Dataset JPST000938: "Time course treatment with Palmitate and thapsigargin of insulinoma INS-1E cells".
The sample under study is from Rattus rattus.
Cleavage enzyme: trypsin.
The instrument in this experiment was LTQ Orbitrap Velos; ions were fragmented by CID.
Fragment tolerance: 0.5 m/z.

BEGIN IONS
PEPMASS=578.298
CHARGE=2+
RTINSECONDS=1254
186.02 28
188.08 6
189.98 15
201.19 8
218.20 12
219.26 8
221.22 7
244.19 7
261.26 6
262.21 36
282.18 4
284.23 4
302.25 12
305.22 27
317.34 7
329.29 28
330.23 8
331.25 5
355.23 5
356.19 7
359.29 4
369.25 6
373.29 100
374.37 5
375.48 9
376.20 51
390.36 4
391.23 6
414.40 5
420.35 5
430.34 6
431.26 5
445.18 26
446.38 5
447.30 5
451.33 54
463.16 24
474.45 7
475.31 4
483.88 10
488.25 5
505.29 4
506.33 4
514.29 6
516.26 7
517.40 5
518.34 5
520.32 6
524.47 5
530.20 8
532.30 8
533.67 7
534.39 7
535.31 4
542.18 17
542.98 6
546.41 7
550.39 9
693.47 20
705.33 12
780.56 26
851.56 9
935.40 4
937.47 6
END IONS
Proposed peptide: [Acetyl]-M[Oxidation]DASLEK[iTRAQ8plex]
Match confidence: 0.95
Cleavages seen: 5 of 6
Precursor neutral mass: 1154.581 Da
Fragment matches:
189.98 b1
305.22 b2
376.20 b3
445.18 b4-H2O
446.38 b4-H2O M+1
451.33 y1
463.16 b4
483.88 y6++
693.47 y3
705.33 b6
780.56 y4
851.56 y5